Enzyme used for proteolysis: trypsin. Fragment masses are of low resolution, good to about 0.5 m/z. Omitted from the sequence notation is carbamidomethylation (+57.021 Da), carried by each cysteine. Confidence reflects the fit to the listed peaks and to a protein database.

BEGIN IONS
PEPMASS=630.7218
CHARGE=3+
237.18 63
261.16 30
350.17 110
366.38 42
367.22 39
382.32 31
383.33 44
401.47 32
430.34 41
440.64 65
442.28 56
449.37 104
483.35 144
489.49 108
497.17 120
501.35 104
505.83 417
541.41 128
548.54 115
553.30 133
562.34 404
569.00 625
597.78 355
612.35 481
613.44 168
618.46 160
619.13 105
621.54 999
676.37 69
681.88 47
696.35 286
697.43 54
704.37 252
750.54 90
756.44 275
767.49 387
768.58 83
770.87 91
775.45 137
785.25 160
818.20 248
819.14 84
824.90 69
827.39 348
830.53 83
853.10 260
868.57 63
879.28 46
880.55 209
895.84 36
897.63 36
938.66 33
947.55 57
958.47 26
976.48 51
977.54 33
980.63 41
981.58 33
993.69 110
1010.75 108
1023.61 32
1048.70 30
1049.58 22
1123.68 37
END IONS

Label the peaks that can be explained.
483.35 (y4); 696.35 (y6 +NV); 767.49 (y7 +A); 880.55 (y8 +I); 993.69 (y9 +L); 770.87 (y14^2); 827.39 (y15^2 +L); 237.18 (b2 +VH); 350.17 (b3 +L); 897.63 (b8); 449.37 (b8^2); 1010.75 (b9 +L); 505.83 (b9^2); 1123.68 (b10 +I); 562.34 (b10^2); 704.37 (b13^2 +ANV); 818.20 (b15^2 +VQ); 868.57 (b16^2 +T); 750.54 (y7-NH3); 597.78 (b11^2 or y16^3); 697.43 (y6+i); 768.58 (y7+i)

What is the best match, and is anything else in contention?
VHLK[+8.0142]PSVQLIANVVQTK[+8.0142] 99%

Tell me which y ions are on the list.
y4, y6, y7, y8, y9, y14 and y15.

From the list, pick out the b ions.
b2, b3, b8, b9, b10, b13, b15 and b16.

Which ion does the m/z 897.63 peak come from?
The peak at m/z 897.63 comes from b8, that is, the first 8 residues (VHLKPSVQ), charge 1+.

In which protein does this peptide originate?
Alanine racemase (alr, A6QIR5), residues 239 to 255.